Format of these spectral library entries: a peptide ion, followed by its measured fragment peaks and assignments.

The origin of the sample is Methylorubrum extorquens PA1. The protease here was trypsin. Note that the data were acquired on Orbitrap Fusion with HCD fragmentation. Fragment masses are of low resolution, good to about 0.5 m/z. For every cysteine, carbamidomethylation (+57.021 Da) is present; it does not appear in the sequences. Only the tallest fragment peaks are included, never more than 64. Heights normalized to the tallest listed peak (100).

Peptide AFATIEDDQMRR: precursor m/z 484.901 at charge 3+
120.1/34% immonium F
121.2/3%
129.2/3%
136.1/2%
173.1/3%
175.2/8% y1+
183.2/2%
187.2/5%
191.1/39% a2+
192.2/3%
197.2/2%
215.2/2%
216.3/1%
219.0/14% b2+
243.2/2%
251.6/1%
268.1/2%
287.2/3%
290.0/2%
295.7/20% y4++
297.0/1%
344.2/2%
353.2/18% y5++
354.1/1%
373.6/2%
393.4/4%
402.0/2%
410.8/6% y6++
416.3/2%
427.5/2%
433.0/3%
441.2/2%
445.3/1%
458.4/2%
466.3/2% y7-H2O++
467.2/2%
473.2/1%
475.4/10% y7++
476.2/2%
495.4/1%
514.4/1%
531.8/16% y8++
532.6/2%
544.0/1%
552.4/1%
560.3/1%
573.9/3%
582.5/41% y9++
583.6/2%
587.7/2%
590.3/6% y4+
609.0/20% y10-H2O++
610.0/3%
617.9/100% y10++
619.1/3%
627.2/2%
688.2/2%
691.4/8% y11++
803.4/2%
889.4/1%
932.5/7% y7-NH3+
933.4/2% y7-NH3+ iso1
989.6/1%
1078.6/2%
Est. probability: 99%

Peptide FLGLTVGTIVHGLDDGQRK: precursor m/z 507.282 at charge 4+
120.2/72% immonium F
129.2/8% y1-H2O+
130.1/12%
143.1/61%
147.1/11% y1+
159.0/23%
171.1/29%
173.1/23%
187.0/10%
233.1/49% a2+
234.1/11%
242.0/11%
254.2/12%
260.1/12%
261.1/16% b2+
272.1/12%
284.2/9%
302.2/14%
318.1/11% b3+
319.0/21%
347.1/9%
365.0/16%
373.5/9%
374.7/17%
375.7/8%
382.9/9%
404.1/10%
418.1/10%
455.2/12%
467.3/16%
471.0/9%
473.5/14%
479.1/8%
489.2/10%
495.8/55%
497.9/12%
501.5/63% b10++
502.2/15%
505.2/9%
513.4/25% y9++
514.4/10%
546.0/15%
557.3/11%
562.8/11% y10++
583.7/13%
589.2/13%
589.9/15%
603.0/12%
604.1/11%
605.3/49%
606.0/56%
606.9/11%
619.4/12% y11++
654.6/8%
689.6/20%
698.7/100% y13++
699.5/17%
748.2/35% y14++
755.6/9%
798.7/28% y15++ or b16++
799.5/10%
888.6/13% y8+
889.5/10%
1025.7/10% y9+
Est. probability: 99%

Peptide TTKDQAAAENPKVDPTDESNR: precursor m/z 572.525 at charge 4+
120.2/24%
129.2/25%
175.1/13% y1+
244.0/11%
314.4/17%
323.1/10%
344.8/13%
359.0/20%
376.0/34% y3+
400.4/10%
404.4/10%
408.1/10%
409.7/27%
440.5/16%
444.9/13%
471.8/12%
474.4/11%
487.2/21% y4-H2O+
505.3/69% y4+
517.6/25%
521.8/13%
528.6/10%
537.3/15%
540.8/15%
542.4/28%
543.4/15%
563.3/13%
566.9/13%
567.9/21%
602.8/11%
610.5/10%
620.3/100% y5+
621.3/26% y5+ iso1
625.0/17%
629.4/37% y11++
643.7/18%
660.2/16%
661.9/14%
665.3/16%
668.5/10%
677.5/12%
678.8/17%
686.2/16% y12++
693.6/22%
696.4/11%
716.4/13% b7+
721.5/13% y6+
722.4/14%
735.6/94% b14++
736.5/12%
743.9/13%
749.6/11%
777.9/13%
784.1/13% b15++
786.3/10% y14++
787.3/24% b8+
800.5/14%
804.0/10%
818.5/36% y7+
822.3/17% y15++
848.8/11%
864.2/11%
872.6/10%
1015.0/10%
Est. probability: 99%